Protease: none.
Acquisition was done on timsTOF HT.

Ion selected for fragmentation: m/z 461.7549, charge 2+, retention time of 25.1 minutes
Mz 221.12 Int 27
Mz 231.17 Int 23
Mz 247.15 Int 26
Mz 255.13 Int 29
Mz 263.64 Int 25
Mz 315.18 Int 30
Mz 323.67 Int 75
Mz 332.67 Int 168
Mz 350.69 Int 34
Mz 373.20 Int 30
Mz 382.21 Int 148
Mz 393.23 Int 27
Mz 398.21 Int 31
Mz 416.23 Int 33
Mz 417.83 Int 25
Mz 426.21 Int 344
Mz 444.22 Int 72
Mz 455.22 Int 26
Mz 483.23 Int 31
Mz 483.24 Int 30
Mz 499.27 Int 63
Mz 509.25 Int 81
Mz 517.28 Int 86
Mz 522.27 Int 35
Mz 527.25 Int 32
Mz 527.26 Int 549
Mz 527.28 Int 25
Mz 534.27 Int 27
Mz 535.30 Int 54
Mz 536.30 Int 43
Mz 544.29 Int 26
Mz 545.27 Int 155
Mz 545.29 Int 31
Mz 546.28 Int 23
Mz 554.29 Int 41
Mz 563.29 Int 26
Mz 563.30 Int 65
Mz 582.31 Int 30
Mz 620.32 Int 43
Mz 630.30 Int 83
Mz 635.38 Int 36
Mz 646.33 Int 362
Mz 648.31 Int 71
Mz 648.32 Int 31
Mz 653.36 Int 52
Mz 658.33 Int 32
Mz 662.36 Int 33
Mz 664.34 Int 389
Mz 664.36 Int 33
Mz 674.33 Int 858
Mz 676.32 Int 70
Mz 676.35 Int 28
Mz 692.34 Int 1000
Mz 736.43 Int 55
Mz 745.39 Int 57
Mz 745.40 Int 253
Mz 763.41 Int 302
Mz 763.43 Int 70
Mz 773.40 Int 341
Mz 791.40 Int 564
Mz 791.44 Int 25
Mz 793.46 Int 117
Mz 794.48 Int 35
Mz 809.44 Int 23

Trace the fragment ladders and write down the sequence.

The precursor ion (m/z 461.7549, charge 2+) has a neutral mass of 921.495 Da.

y ions read from the C-terminal end; the starting point is water plus a proton (19.018):
y2 231.17: +212.15 = a gap that could be L/I + V
y 635.38: +404.21 = a stretch that the mass alone does not identify
y 736.43: +101.05 = T
y 793.46: +57.03 = G
What is left from the last y ion to MH+: 129.04 = E

Start at 1.007 (a proton) and follow the b series from the N-terminus:
b 444.22: +443.21 = a stretch that the mass alone does not identify
b 545.27: +101.05 = T
b 692.34: +147.07 = F
b 791.40: +99.06 = V
Step from the last b ion to MH+ less water: 113.09 = L/I

Across the two ladders, b 444.22 to the complement of y 635.38: 156.09 = R

Assigned peptide EGTRTFVL, theoretical mass 921.492 Da. The ladders do not distinguish L from I.

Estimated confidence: 99%
Matched peaks: [(231.17, "y2"), (635.38, "y5"), (736.43, "y6"), (793.46, "y7"), (444.22, "b4"), (545.27, "b5"), (692.34, "b6"), (791.40, "b7"), (426.21, "b4-H2O"), (527.26, "b5-H2O"), (674.33, "b6-H2O"), (773.40, "b7-H2O"), (416.23, "a4"), (517.28, "a5"), (664.34, "a6"), (763.41, "a7"), (247.15, "int. FV"), (315.18, "int. GTR")]